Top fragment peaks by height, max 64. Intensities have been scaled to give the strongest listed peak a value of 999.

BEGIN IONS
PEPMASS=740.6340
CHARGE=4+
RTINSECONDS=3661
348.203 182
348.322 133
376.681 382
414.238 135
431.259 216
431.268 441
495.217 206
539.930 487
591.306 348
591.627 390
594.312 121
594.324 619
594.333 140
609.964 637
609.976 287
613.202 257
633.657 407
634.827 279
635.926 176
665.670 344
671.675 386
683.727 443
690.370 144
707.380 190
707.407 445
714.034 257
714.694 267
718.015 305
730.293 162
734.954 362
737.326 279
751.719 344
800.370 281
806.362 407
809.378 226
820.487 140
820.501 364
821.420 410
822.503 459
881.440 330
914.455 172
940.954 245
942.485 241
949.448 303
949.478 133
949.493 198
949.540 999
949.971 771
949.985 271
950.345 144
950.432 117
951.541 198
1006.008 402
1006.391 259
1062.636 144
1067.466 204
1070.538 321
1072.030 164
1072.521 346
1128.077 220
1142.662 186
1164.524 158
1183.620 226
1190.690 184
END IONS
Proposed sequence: LPHFANIHPLQEENEGAIELIYNLGK
Match probability: 90%
Molecular formula: C135H207N35O40; Precursor error: -5.8 ppm; Explained intensity: 28%; Bond coverage: 9 of 25; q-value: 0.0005; Source protein: glycine dehydrogenase (aminomethyl-transferring) (NEF87_002433, A0ABY6HRK8); Location: 93-118; Species: Candidatus Lokiarchaeum; Order not shown by the fragments: P2-H3, F4-E15, G16-A17, N23-K26
Fragment annotation: 431.26 = y4, 594.32 = y5, 707.41 = y6, 820.49 = y7, 949.54 = y8, 1062.64 = y9, 1190.69 = y11, 949.49 = y25^3, 348.20 = b3, 949.48 = b17^2, 1006.01 = b18^2, 1070.54 = b19^2, 714.03 = b19^3, 751.72 = b20^3, 1183.62 = b21^2, 414.24 = y4-NH3, 690.37 = y6-NH3, 940.95 = b17-NH3^2

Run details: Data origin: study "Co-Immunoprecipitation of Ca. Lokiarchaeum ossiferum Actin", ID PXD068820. Sample origin: Candidatus Lokiarchaeum ossiferum. The sample: material: formaldehyde-crosslinked cell lysate; treatment: IgG beads (control); extract: immunoprecipitation, on-bead digest. The digest was prepared with trypsin. Which instrument? timsTOF HT.